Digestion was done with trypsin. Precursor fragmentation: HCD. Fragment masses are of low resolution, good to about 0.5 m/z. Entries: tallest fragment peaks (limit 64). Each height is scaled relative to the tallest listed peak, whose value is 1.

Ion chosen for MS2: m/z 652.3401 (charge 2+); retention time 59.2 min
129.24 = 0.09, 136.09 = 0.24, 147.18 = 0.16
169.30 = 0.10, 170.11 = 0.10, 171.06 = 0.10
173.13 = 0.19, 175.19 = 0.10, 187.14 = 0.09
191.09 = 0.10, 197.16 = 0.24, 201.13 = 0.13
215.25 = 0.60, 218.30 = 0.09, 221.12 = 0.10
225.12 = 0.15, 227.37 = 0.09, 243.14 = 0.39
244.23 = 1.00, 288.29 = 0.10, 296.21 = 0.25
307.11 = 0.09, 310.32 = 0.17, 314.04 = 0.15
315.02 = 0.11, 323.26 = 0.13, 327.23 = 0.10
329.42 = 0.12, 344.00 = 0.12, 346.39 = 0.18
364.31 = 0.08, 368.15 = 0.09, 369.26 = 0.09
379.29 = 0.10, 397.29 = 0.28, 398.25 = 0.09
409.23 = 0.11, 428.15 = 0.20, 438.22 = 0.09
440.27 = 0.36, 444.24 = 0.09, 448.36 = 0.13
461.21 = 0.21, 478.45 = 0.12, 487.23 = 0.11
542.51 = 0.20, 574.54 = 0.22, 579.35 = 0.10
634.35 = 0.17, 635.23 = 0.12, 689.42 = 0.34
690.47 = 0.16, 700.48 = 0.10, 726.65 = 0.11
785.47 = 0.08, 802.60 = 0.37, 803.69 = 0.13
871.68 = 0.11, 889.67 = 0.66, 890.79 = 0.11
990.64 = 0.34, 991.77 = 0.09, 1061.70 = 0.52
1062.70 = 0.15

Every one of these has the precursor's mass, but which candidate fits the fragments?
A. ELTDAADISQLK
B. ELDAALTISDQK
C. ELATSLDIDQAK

ELATSLDIDQAK (C).

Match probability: 0.99
Peak assignments: 147.18 [y1 +K], 218.30 [y2 +A], 346.39 [y3 +Q], 461.21 [y4 +D], 574.54 [y5 +I], 689.42 [y6 +D], 802.60 [y7 +L], 889.67 [y8 +S], 990.64 [y9 +T], 1061.70 [y10 +A], 243.14 [b2 +EL], 129.24 [y1-H2O], 444.24 [y4-NH3], 785.47 [y7-NH3], 225.12 [b2-H2O], 296.21 [b3-H2O], 397.29 [b4-H2O], 215.25 [a2], 398.25 [b4-H2O iso1], 690.47 [y6 iso1], 803.69 [y7 iso1], 890.79 [y8 iso1], 991.77 [y9 iso1], 1062.70 [y10 iso1]